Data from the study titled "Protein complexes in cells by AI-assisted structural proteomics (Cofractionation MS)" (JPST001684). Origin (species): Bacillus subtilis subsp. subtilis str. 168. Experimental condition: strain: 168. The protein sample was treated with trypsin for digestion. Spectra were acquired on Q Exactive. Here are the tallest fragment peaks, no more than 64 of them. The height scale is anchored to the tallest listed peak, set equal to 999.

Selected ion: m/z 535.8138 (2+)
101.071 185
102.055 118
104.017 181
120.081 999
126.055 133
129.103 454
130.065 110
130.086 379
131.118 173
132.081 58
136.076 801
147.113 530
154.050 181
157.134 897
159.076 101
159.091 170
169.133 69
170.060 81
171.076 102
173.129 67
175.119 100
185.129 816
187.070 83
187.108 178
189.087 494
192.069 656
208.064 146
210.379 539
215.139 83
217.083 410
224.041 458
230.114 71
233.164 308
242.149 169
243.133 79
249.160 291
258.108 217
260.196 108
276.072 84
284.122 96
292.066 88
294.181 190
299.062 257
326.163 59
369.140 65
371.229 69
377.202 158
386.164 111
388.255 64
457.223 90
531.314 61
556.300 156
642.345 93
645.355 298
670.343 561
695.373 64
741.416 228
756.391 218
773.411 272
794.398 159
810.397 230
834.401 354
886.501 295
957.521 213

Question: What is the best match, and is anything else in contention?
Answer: LALQNE(+14.02)QLK 0.90

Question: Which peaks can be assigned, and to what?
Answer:
147.113  y1
260.196  y2
388.255  y3
531.314  y4
645.355  y5
773.411  y6
886.501  y7
185.129  b2
129.103  y1-H2O
130.086  y1-NH3
371.229  y3-NH3
756.391  y6-NH3
794.398  b7-NH3
157.134  a2
386.164  internal QNE(+14.02)
101.071  immonium Q